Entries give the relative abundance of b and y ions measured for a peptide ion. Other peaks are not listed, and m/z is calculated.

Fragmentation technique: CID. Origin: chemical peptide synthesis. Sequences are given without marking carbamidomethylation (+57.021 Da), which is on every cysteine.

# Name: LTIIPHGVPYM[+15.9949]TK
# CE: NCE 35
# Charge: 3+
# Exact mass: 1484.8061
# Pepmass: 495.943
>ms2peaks
215.139;9.0 b2
328.223;2.0 b3
416.258;2.0 b8(2+)
474.734;3.0 y8(2+)
523.260;18.0 y9(2+)
579.802;7.0 y10(2+)
636.344;100.0 y11(2+)
655.312;7.0 y5
686.868;20.0 y12(2+)
811.402;1.0 y7

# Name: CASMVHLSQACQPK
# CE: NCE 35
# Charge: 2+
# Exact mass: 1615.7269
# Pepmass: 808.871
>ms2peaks
232.075;2.0 b2
244.166;6.0 y2
319.107;7.0 b3
372.224;3.0 y3
400.183;1.0 b7(2+)
450.148;5.0 b4
466.237;1.0 y8(2+)
507.728;2.0 b9(2+)
532.255;11.0 y4
534.766;11.0 y9(2+)
543.247;2.0 b10(2+)
549.216;7.0 b5
584.301;4.0 y10(2+)
603.292;15.0 y5
623.262;1.0 b11(2+)
649.821;8.0 y11(2+)
686.275;24.0 b6
687.292;5.0 b12(2+)
693.337;16.0 y12(2+)
728.855;2.0 y13(2+)
731.350;9.0 y6
735.818;3.0 b13(2+)
799.359;55.0 b7
818.383;49.0 y7
886.391;10.0 b8
931.467;42.0 y8
1014.450;11.0 b9
1068.526;100.0 y9
1085.487;10.0 b10
1167.594;23.0 y10
1245.517;7.0 b11
1298.634;5.0 y11
1373.576;35.0 b12
1385.666;5.0 y12

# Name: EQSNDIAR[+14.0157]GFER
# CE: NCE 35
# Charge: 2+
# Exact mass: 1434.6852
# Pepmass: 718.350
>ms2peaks
304.162;2.0 y2
375.206;3.0 y6(2+)
431.748;100.0 y7(2+)
451.230;3.0 y3
489.262;4.0 y8(2+)
508.251;29.0 y4
546.283;5.0 y9(2+)
574.210;3.0 b5
589.799;10.0 y10(2+)
631.294;1.0 b11(2+)
653.829;47.0 y11(2+)
678.368;5.0 y5
687.294;13.0 b6
749.405;2.0 y6
862.489;14.0 y7
928.448;6.0 b8
977.516;1.0 y8
985.470;2.0 b9
1132.538;3.0 b10
1261.581;20.0 b11

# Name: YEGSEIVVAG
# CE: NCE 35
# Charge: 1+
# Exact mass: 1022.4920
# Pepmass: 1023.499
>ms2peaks
350.135;2.0 b3
566.209;1.0 b5
679.293;10.0 b6
731.393;1.0 y8
778.362;41.0 b7
860.436;2.0 y9
877.430;76.0 b8
948.467;100.0 b9

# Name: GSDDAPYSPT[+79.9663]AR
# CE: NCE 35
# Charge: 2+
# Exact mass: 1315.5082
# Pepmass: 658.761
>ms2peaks
246.156;3.0 y2
260.088;2.0 b3
375.115;8.0 b4
387.663;3.0 y6(2+)
427.170;3.0 y3
436.189;9.0 y7(2+)
446.152;44.0 b5
471.708;3.0 y8(2+)
524.223;20.0 y4
529.221;19.0 y9(2+)
543.205;2.0 b6
586.735;3.0 y10(2+)
611.255;23.0 y5
630.251;7.0 y11(2+)
706.268;9.0 b7
774.318;5.0 y6
793.300;13.0 b8
871.371;100.0 y7
942.408;8.0 y8
1057.435;3.0 y9
1071.367;2.0 b10
1142.404;2.0 b11

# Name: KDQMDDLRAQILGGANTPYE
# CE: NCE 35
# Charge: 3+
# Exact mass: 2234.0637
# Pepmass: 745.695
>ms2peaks
311.124;3.0 y2
408.177;22.0 y3
501.737;1.0 b8(2+)
509.224;3.0 y4
601.285;3.0 b10(2+)
623.267;2.0 y5
657.827;8.0 b11(2+)
694.304;1.0 y6
695.360;2.0 y13(2+)
714.369;17.0 b12(2+)
733.282;6.0 b6
771.391;1.0 b14(2+)
806.909;10.0 b15(2+)
808.347;8.0 y8
809.415;3.0 y15(2+)
863.931;17.0 b16(2+)
914.455;100.0 b17(2+)
921.431;2.0 y9
962.981;3.0 b18(2+)
1044.513;15.0 b19(2+)

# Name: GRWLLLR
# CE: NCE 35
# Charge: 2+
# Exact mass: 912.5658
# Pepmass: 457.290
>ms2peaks
175.119;65.0 y1
214.130;20.0 b2
288.203;19.0 y2
313.692;2.0 b5(2+)
350.729;2.0 y5(2+)
370.234;2.0 b6(2+)
400.209;8.0 b3
401.287;41.0 y3
428.779;25.0 y6(2+)
513.293;20.0 b4
514.371;47.0 y4
626.377;64.0 b5
700.450;98.0 y5
739.461;100.0 b6

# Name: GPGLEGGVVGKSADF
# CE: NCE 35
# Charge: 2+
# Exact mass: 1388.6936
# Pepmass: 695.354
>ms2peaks
212.103;2.0 b3
281.113;15.0 y2
325.187;14.0 b4
352.150;4.0 y3
362.187;1.0 y7(2+)
411.721;4.0 y8(2+)
439.182;7.0 y4
440.232;2.0 y9(2+)
454.230;22.0 b5
468.743;2.0 y10(2+)
476.267;1.0 b11(2+)
511.251;11.0 b6
519.783;3.0 b12(2+)
533.264;4.0 y11(2+)
555.301;11.0 b13(2+)
567.277;59.0 y5
568.273;19.0 b7
589.806;5.0 y12(2+)
612.815;100.0 b14(2+)
618.317;7.0 y13(2+)
624.299;87.0 y6
666.843;10.0 y14(2+)
667.341;55.0 b8
723.367;59.0 y7
766.409;48.0 b9
822.436;14.0 y8
823.431;13.0 b10
879.457;16.0 y9
936.479;81.0 y10
951.526;28.0 b11
1038.558;9.0 b12
1065.521;45.0 y11
1109.595;28.0 b13
1178.605;5.0 y12
1224.622;3.0 b14
1235.627;4.0 y13

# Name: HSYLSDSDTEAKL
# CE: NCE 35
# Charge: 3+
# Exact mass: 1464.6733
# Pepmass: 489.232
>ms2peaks
230.642;1.0 y4(2+)
251.126;2.0 b4(2+)
260.197;3.0 y2
281.166;12.0 y5(2+)
294.642;1.0 b5(2+)
331.234;24.0 y3
338.679;3.0 y6(2+)
352.156;7.0 b6(2+)
382.195;5.0 y7(2+)
388.162;4.0 b3
395.672;9.0 b7(2+)
439.709;6.0 y8(2+)
453.185;33.0 b8(2+)
460.277;26.0 y4
483.225;100.0 y9(2+)
501.246;3.0 b4
503.709;20.0 b9(2+)
539.767;2.0 y10(2+)
561.324;25.0 y5
568.231;12.0 b10(2+)
588.278;2.0 b5
603.749;4.0 b11(2+)
667.797;49.0 b12(2+)
676.351;8.0 y6
703.305;9.0 b6
763.383;2.0 y7
790.337;6.0 b7
878.410;1.0 y8
905.364;9.0 b8
1135.454;1.0 b10
1206.491;4.0 b11

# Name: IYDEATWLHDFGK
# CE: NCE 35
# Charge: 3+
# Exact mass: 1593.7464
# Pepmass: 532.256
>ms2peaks
277.155;7.0 b2
351.203;2.0 y3
392.182;1.0 b3
451.730;1.0 y7(2+)
502.253;1.0 y8(2+)
537.772;1.0 y9(2+)
602.293;6.0 y10(2+)
603.289;3.0 y5
659.807;100.0 y11(2+)
716.373;1.0 y6
741.338;38.0 y12(2+)

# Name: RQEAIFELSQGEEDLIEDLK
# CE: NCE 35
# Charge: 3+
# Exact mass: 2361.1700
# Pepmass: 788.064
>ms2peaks
243.127;3.0 b4(2+)
260.197;9.0 y2
373.203;2.0 b6(2+)
375.224;19.0 y3
414.210;3.0 b3
423.234;2.0 y7(2+)
437.725;14.0 b7(2+)
485.247;7.0 b4
487.756;4.0 y8(2+)
494.267;15.0 b8(2+)
504.266;63.0 y4
537.783;24.0 b9(2+)
552.277;1.0 y9(2+)
580.788;3.0 y10(2+)
598.331;24.0 b5
601.812;22.0 b10(2+)
617.350;31.0 y5
630.323;12.0 b11(2+)
644.817;15.0 y11(2+)
688.333;21.0 y12(2+)
694.844;12.0 b12(2+)
730.435;14.0 y6
745.399;27.0 b6
759.365;48.0 b13(2+)
809.396;4.0 y14(2+)
816.879;20.0 b14(2+)
845.461;30.0 y7
873.421;60.0 b15(2+)
874.442;47.0 b7
882.931;6.0 y15(2+)
929.963;100.0 b16(2+)
939.473;2.0 y16(2+)
974.504;28.0 y8
987.526;30.0 b8
994.484;56.0 b17(2+)
1051.997;34.0 b18(2+)
1074.558;11.0 b9
1103.547;15.0 y9
1108.540;75.0 b19(2+)
1160.568;57.0 y10
1202.616;4.0 b10
1288.627;7.0 y11
1375.659;7.0 y12

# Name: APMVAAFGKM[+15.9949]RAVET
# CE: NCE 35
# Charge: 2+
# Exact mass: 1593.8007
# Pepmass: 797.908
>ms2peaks
300.138;3.8 b3
399.206;15.4 b4
470.243;19.2 b5
541.280;19.2 b6
575.315;11.5 y5
588.804;19.2 b11(2+)
598.808;3.8 y11(2+)
624.323;15.4 b12(2+)
648.342;15.4 y12(2+)
673.857;69.2 b13(2+)
688.349;23.1 b7
713.863;7.7 y13(2+)
722.350;19.2 y6
738.379;100.0 b14(2+)
745.370;7.7 b8
762.389;15.4 y14(2+)
850.445;7.7 y7
873.465;7.7 b9
907.467;38.5 y8
1054.535;30.8 y9
1125.572;26.9 y10
1196.609;26.9 y11
1295.678;3.8 y12

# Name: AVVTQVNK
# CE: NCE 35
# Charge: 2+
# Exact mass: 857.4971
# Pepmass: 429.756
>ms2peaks
147.113;3.0 y1
171.113;35.0 b2
261.156;7.0 y2
270.181;14.0 b3
344.703;22.0 y6(2+)
360.224;6.0 y3
371.229;7.0 b4
394.237;2.0 y7(2+)
488.283;6.0 y4
499.287;7.0 b5
589.330;35.0 y5
598.356;8.0 b6
688.399;100.0 y6
712.399;7.0 b7

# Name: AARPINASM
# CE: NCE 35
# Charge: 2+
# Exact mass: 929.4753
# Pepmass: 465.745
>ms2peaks
143.081;3.0 b2
150.058;32.0 y1
237.090;69.0 y2
299.183;24.0 b3
308.127;10.0 y3
312.185;2.0 b6(2+)
347.703;23.0 b7(2+)
391.219;90.0 b8(2+)
394.708;2.0 y7(2+)
396.235;2.0 b4
422.170;10.0 y4
430.226;3.0 y8(2+)
509.319;19.0 b5
623.362;20.0 b6
632.307;25.0 y6
694.399;100.0 b7
781.432;91.0 b8
788.408;3.0 y7